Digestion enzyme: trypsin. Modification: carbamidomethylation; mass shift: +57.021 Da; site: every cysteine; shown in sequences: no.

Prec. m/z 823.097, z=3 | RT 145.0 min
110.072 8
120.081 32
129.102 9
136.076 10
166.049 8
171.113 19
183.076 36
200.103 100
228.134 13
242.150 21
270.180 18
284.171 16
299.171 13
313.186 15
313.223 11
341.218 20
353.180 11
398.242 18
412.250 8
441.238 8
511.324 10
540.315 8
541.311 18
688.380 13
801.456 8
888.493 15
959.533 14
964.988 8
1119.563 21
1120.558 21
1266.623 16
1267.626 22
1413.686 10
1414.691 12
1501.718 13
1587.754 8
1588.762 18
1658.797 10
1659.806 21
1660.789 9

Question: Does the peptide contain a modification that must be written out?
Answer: None to report.

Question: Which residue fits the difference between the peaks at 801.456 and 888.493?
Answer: Taking the difference yields 87.037, in agreement with serine (S), residue mass 87.032.

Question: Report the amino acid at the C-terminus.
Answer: Lysine, symbol K.

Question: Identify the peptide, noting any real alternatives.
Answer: AQLGAVVAVASSFFCASLFSAVHK
How sure: 0.99

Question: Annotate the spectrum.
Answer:
200.103 b2+
183.076 b2-NH3+
120.081 F immonium
1267.626 y11+ M+1
1119.563 y10+
1120.558 y10+ M+1
242.150 internal QL
341.218 internal LGAV
171.113 internal LG
270.180 internal AVV
541.311 y5+
284.171 y2+
1266.623 y11+
888.493 y8+
313.186 b3+
959.533 y9+
228.134 internal GAV
299.171 internal QLG
688.380 y6+
1414.691 y12+ M+1
353.180 b4-NH3+
1413.686 y12+
1658.797 y15+
129.102 y1-H2O+
110.072 H immonium
441.238 b5+
801.456 y7+
1587.754 y14+
540.315 b6+

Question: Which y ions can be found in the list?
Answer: y2, y5, y6, y7, y8, y9, y10, y11, y12, y14 and y15.

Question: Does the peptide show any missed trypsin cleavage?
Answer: No.

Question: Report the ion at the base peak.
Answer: The peak at m/z 200.103 is b2+: the first 2 residues (AQ), charge 1+.

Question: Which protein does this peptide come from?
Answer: Erlin-2 (Erlin2, Q8BFZ9), residues 2 to 25.